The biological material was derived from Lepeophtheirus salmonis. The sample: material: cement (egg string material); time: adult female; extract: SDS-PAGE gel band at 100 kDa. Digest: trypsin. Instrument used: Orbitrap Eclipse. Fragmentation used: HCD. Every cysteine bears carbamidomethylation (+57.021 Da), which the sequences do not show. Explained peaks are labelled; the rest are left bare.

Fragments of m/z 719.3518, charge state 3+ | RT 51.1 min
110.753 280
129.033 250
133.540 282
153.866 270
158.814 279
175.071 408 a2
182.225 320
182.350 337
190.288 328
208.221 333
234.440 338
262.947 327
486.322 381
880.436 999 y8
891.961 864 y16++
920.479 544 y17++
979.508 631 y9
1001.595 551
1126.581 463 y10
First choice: DSNGPLAHTHFVAEGEVTFK
Match confidence: probable, 90%
Monoisotopic mass: 2155.0334 Da
Cleavages seen: 5 of 19
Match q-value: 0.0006
Precursor neutral mass: 2155.034 Da
Order not fixed by the main ion series: D1-N3, P5-H10, A13-K20